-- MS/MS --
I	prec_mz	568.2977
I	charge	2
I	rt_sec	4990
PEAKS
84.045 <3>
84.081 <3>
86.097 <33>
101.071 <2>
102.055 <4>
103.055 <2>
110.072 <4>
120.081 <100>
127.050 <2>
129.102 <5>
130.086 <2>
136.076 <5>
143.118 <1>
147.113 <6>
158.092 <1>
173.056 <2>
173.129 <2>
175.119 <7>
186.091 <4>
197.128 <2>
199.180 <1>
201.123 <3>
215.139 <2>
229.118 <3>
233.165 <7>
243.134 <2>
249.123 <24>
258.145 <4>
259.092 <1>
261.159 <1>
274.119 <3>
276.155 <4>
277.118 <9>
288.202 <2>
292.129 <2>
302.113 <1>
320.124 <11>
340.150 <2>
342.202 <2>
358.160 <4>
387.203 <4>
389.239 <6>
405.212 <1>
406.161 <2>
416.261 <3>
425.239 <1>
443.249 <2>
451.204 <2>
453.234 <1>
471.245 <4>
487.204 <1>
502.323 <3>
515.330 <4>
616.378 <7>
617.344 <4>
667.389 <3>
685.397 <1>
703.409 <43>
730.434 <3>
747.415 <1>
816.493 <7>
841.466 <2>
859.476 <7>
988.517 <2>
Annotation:
| m/z | ion |
|---|---|
| 147.113 | y1 +K |
| 276.155 | y2 +E |
| 389.239 | y3 +I |
| 502.323 | y4 +I |
| 617.344 | y5 +D |
| 730.434 | y6 +I |
| 859.476 | y7 +E |
| 988.517 | y8 +E |
| 277.118 | b2 +FE |
| 406.161 | b3 +E |
| 129.102 | y1-H2O |
| 130.086 | y1-NH3 |
| 258.145 | y2-H2O |
| 841.466 | y7-H2O |
| 249.123 | a2 |
| 201.123 | int. ID-CO |
| 215.139 | int. EI-CO |
| 229.118 | int. ID |
| 243.134 | int. EI |
| 259.092 | int. EE |
| 340.150 | int. EID-H2O |
| 342.202 | int. IDI |
| 358.160 | int. EID |
| 471.245 | int. EIDI |
| 487.204 | int. EEID |
| 84.045 | Imm-E-H2O |
| 84.081 | Imm-K-NH3 |
| 86.097 | Imm-L/I |
| 102.055 | Imm-E |
| 120.081 | Imm-F |
Candidate sequences:
1. FEEIDIIEK, confident, 99%
Elemental formula: C52H82N10O18
Error: -0.0 ppm
Explained intensity: 64%
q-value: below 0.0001
Observed mass: 1134.581 Da
Stretches of unproven order: none

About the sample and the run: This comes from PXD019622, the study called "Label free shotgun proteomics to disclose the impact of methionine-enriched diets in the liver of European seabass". The sample was obtained from Dicentrarchus labrax. Sample conditions: material: liver; time: 85 days of feeding. The protease here was trypsin. The experiment used Q Exactive as its mass spectrometer.